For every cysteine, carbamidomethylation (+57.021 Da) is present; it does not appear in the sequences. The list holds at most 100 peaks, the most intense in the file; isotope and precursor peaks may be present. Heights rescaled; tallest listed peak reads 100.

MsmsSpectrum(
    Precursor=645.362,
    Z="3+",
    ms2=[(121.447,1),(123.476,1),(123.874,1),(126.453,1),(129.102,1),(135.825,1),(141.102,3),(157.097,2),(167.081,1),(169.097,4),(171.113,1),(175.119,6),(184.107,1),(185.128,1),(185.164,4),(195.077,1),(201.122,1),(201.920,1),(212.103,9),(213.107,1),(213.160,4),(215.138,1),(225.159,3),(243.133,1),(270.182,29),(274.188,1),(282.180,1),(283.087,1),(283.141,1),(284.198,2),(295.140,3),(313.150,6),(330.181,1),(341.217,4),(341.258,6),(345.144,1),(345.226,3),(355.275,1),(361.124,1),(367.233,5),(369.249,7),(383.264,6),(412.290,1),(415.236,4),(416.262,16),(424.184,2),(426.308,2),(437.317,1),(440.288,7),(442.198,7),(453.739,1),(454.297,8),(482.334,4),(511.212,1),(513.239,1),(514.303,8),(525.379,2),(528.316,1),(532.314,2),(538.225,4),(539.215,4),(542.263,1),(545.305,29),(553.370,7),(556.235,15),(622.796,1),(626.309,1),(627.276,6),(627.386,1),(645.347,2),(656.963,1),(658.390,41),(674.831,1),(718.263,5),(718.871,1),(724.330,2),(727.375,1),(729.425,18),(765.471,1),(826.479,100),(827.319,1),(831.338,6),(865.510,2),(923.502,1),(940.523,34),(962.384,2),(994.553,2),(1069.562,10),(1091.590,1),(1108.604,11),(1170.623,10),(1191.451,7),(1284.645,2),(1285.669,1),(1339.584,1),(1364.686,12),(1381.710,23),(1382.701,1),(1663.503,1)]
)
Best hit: VGLVLAPNTENPALEAAVR (prob. 0.99)
Theoretical neutral mass: 1933.0633 Da
Intensity explained: 77%
Bonds covered: 17 of 18
Protein: UDP-glucose:glycoprotein glucosyltransferase (LOC113492729, A0A7E5VCZ8)
Organism: Trichoplusia ni
Measured neutral mass: 1933.064 Da
Residues whose order the peaks leave open: V1-G2
Fragment assignments: a2+ = 129.10; internal AP-CO = 141.10; b2+ = 157.10; internal AP = 169.10; internal GL = 171.11; y1+ = 175.12; internal PN-CO = 184.11; internal LA = 185.13; internal LV-CO = 185.16; internal PN = 212.10; internal PN isotope = 213.11; internal LV = 213.16; internal LE-CO = 215.14; internal LE = 243.13; b3+ = 270.18; y2+ = 274.19; internal LAP = 282.18; internal APN = 283.14; internal VLA = 284.20; internal PNT-H2O = 295.14; internal PNT = 313.15; internal NTE = 345.14; y3+ = 345.23; b4+ = 369.25; internal GLVL = 383.26; y4+ = 416.26; b5+ = 482.33; a6+ = 525.38; y5+ = 545.31; b6+ = 553.37; internal PNTEN = 556.24; y6+ = 658.39; y7+ = 729.43; y8+ = 826.48; b9+ = 865.51; y9-NH3+ = 923.50; y9+ = 940.52; b10+ = 994.55; y10+ = 1069.56; b11+ = 1108.60; y11+ = 1170.62; y12+ = 1284.65; y13-NH3+ = 1364.69; y13+ = 1381.71

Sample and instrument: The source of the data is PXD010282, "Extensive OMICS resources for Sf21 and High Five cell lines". Species in the dataset: Spodoptera frugiperda and Trichoplusia ni. Conditions of this sample: strain: High Five; material: cells; extract: tryptic peptides, high pH reversed-phase prefractionated; method: MaxQuant Andromeda peak list, HCD FTMS. Peptides were generated by digestion with trypsin. Charge deconvolution was applied to those fragments whose charge was readable.